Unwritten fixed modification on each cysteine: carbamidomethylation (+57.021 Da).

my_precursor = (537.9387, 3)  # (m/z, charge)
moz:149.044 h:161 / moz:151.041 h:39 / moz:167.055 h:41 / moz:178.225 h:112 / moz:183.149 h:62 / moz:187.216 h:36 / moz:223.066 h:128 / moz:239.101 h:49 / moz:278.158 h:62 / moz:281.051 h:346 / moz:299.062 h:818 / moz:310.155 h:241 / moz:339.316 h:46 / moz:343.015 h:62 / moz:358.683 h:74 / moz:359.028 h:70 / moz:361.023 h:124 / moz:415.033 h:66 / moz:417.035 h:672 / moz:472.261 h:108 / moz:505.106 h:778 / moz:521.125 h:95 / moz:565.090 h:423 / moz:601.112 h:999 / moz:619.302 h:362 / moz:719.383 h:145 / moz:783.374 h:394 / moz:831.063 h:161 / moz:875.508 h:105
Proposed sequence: FRPAM[Oxidation]PLFDNM[Oxidation]IK
Probability correct: 90%
PTMs: oxidation on M5 and oxidation on M11 | Molecular formula: C73H114N18O19S2 | Intensity explained: 17% | Cleavages seen: 4 of 12 | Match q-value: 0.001 | Organism: Drosophila melanogaster | Neutral mass: 1610.794 Da | Order not shown by the fragments: F1-A4, F8-K13
Peak annotations:
783.374  y6
472.261  b4
619.302  b5
310.155  b5++
358.683  b6++

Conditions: The sample derives from Drosophila melanogaster. Experimental condition: strain: S2 cells; material: nuclear extract; extract: immunoprecipitation eluate. The proteins were cleaved with trypsin. Data were collected on Orbitrap Fusion Lumos.